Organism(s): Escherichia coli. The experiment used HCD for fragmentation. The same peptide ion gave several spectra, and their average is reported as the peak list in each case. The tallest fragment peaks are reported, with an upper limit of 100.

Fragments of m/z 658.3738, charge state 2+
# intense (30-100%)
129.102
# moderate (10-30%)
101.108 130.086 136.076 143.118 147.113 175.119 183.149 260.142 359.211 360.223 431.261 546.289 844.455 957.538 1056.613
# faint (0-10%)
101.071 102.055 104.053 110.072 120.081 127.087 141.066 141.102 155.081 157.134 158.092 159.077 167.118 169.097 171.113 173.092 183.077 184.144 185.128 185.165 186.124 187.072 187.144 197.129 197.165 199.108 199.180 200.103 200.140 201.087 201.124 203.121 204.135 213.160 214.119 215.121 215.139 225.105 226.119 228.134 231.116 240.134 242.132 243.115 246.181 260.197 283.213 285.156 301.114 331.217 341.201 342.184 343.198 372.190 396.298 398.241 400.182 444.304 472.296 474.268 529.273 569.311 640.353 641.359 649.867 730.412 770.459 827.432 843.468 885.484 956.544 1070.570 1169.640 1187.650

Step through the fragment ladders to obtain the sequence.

Precursor m/z 658.3738 at 2+ works out to 1314.733 Da neutral mass.

Start at 19.018 (water plus a proton) and follow the y series from the C-terminus:
y1 147.113: +128.095 = K
y2 246.181: +99.068 = V
y3 360.223: +114.042 = N
y4 431.261: +71.038 = A
y5 546.289: +115.028 = tentatively D
y7 730.412: +184.123 = possibly A + L/I
y8 844.455: +114.043 = N
y9 957.538: +113.083 = L/I
y10 1056.613: +99.075 = V
y11 1187.650: +131.037 = M
The last y ion falls 128.09 short of MH+, which corresponds to K

b series, reading in from the N-terminus, initial value a proton (1.007):
b2 260.142: +259.135 = possibly K + M
b3 359.211: +99.069 = V
b4 472.296: +113.085 = L/I
b 770.459: +298.163 = a gap that this step does not resolve
b 885.484: +115.025 = tentatively D
b 1070.570: +185.086 = possibly A + N, or G + Q
b 1169.640: +99.070 = V
Spacing between the final b ion and MH+ minus water: 128.09 = K

Sequence with mass gaps: KMVLN[184.123][115.025]ANVK. L stands for leucine or isoleucine, which have the same mass.

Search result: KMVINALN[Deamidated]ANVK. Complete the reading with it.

184.123 = AL (calculated 184.121)
115.025 = N[Deamidated] (calculated 115.027)
The whole peptide comes to 1314.733 Da, against 1314.733 measured.

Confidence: 99%
Ions assigned:
| m/z | ion |
|---|---|
| 147.113 | y1 |
| 246.181 | y2 |
| 360.223 | y3 |
| 431.261 | y4 |
| 546.289 | y5 |
| 730.412 | y7 |
| 844.455 | y8 |
| 957.538 | y9 |
| 1056.613 | y10 |
| 1187.650 | y11 |
| 260.142 | b2 |
| 359.211 | b3 |
| 472.296 | b4 |
| 770.459 | b7 |
| 885.484 | b8 |
| 1070.570 | b10 |
| 1169.640 | b11 |
| 129.102 | y1-H2O |
| 130.086 | y1-NH3 |
| 343.198 | y3-NH3 |
| 827.432 | y8-NH3 |
| 242.132 | b2-H2O |
| 243.115 | b2-NH3 |
| 341.201 | b3-H2O |
| 342.184 | b3-NH3 |
| 569.311 | b5-NH3 |
| 640.353 | b6-NH3 |
| 101.108 | a1 |
| 331.217 | a3 |
| 444.304 | a4 |
| 649.867 | precursor-NH3++ |
| 157.134 | AL-CO internal |
| 159.077 | N[Deamidated]A-CO internal |
| 185.128 | AL internal |
| 185.165 | VI-CO internal |
| 186.124 | NV-CO internal |
| 187.072 | N[Deamidated]A internal |
| 200.140 | IN-CO internal |
| 203.121 | MV-CO internal |
| 213.160 | VI internal |
| 214.119 | NV internal |
| 228.134 | IN internal |
| 231.116 | MV internal |
| 285.156 | ANV internal |
| 301.114 | N[Deamidated]AN internal |
| 398.241 | VINA internal |
| 400.182 | N[Deamidated]ANV internal |
| 104.053 | M immonium |